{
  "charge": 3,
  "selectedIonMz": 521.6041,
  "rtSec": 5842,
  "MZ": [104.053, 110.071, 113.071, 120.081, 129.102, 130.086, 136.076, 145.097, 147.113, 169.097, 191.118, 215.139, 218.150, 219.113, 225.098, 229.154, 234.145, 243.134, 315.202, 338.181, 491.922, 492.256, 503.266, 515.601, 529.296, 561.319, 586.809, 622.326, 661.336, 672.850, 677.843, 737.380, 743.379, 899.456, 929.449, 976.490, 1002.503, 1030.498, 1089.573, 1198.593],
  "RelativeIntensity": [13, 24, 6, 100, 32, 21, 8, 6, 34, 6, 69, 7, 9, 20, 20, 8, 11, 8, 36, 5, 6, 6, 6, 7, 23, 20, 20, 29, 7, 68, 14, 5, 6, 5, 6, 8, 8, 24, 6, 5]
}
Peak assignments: [(104.053, "imm M"), (120.081, "imm F"), (129.102, "y1-H2O+"), (130.086, "y1-NH3+"), (147.113, "y1+"), (169.097, "int. PA"), (191.118, "a2+"), (218.150, "y2+"), (219.113, "b2+"), (315.202, "y3+"), (503.266, "y5+"), (515.601, "prec-H2O+++"), (529.296, "y10++"), (586.809, "y11++"), (622.326, "y12++"), (672.850, "y13++"), (737.380, "y14-H2O++")]
Peptide call: AFTADGERLVGMPAK, 99%
PTMs: none | Chemical formula: C68H111N19O21S | Bonds covered: 8 of 14 | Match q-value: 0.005 | Species: Homo sapiens | Observed mass: 1561.790 Da | Order not shown by the fragments: A1-F2, G6-V10, G11-M12

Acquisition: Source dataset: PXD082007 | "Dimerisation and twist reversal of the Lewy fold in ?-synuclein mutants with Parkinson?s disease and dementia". Organism: Homo sapiens. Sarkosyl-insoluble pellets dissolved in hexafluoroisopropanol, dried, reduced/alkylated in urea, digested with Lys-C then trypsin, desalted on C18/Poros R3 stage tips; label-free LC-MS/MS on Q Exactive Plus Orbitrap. The sample: material: brain; extract: sarkosyl-insoluble fraction; method: label-free LC-MS/MS, Q Exactive Plus. Digested with trypsin. Frag. method: HCD.